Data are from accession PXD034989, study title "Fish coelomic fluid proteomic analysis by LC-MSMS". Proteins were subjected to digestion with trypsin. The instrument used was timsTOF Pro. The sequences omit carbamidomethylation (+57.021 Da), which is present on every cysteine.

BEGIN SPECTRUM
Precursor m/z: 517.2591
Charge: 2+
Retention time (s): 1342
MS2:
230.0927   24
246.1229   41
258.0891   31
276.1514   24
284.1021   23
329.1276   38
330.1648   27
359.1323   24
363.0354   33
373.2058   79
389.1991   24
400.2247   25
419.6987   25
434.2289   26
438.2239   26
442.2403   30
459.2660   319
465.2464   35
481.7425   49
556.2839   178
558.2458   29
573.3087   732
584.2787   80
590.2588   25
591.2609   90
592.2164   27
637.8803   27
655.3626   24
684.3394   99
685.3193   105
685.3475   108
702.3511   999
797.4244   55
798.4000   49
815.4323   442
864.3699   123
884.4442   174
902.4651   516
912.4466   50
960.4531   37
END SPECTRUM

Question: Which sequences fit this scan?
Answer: MSLENGGVAR 0.99

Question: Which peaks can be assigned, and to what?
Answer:
m/z 459.2660: y5
m/z 573.3087: y6
m/z 702.3511: y7
m/z 815.4323: y8
m/z 902.4651: y9
m/z 442.2403: y5-NH3
m/z 556.2839: y6-NH3
m/z 684.3394: y7-H2O
m/z 685.3193: y7-NH3
m/z 797.4244: y8-H2O
m/z 330.1648: int. SLE

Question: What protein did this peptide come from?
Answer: Inter-alpha-trypsin inhibitor heavy chain H3-like (LOC113055482, A0A6P6KZC9, Carassius auratus), residues 421 to 430 (other genes whose proteins hold it: 26).

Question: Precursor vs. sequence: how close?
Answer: Referenced to the computed m/z of 517.2584, the error is +1.4 ppm.